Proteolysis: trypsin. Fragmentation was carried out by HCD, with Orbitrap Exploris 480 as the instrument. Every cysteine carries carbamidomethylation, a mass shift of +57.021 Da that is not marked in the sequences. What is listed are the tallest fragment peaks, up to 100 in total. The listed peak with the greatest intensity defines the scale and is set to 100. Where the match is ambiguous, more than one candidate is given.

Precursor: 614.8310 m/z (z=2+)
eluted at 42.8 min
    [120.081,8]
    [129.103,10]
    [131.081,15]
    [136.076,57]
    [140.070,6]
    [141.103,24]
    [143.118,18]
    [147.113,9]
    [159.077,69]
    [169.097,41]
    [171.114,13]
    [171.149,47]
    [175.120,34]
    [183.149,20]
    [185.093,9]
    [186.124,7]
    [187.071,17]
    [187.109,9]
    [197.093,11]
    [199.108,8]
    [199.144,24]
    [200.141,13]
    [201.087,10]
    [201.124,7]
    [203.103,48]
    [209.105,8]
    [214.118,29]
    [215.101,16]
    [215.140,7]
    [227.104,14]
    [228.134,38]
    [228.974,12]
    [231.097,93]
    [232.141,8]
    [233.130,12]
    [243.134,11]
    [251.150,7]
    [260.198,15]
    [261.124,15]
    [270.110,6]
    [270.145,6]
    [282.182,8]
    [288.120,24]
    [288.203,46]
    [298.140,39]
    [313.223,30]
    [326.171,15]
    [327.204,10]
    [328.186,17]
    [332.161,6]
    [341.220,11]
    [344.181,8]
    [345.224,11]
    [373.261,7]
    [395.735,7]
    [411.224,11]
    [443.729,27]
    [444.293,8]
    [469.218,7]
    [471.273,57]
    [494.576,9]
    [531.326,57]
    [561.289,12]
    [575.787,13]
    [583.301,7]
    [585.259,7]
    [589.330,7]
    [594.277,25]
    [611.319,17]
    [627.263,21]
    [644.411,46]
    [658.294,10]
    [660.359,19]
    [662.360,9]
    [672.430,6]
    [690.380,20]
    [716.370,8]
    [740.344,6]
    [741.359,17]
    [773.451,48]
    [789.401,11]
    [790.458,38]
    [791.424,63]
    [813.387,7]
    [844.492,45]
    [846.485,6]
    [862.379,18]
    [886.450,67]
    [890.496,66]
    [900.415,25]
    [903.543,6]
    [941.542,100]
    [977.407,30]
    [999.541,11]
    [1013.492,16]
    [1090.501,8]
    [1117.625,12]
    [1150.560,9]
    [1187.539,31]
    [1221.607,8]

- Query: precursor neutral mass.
  1227.647 Da, found by subtracting 1.00728 from the m/z and multiplying the difference by 2.

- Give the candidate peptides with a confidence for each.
  TGEPAEISVLGR
Est. probability: 99%

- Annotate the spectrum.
  131.081 = a2; 159.077 = b2; 175.120 = y1; 232.141 = y2; 270.110 = b3-H2O; 288.120 = b3; 298.140 = EPA internal; 345.224 = y3; 411.224 = PAEI internal; 444.293 = y4; 471.273 = y9^2+; 531.326 = y5; 644.411 = y6; 773.451 = y7; 844.492 = y8; 941.542 = y9

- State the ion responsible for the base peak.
  m/z 941.542 represents y9, namely the last 9 residues (PAEISVLGR), charge 1+.

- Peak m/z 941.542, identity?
  m/z 941.542 is identified as y9, representing the last 9 residues (PAEISVLGR), charge 1+.

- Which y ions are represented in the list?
  y1, y2, y3, y4, y5, y6, y7, y8 and y9.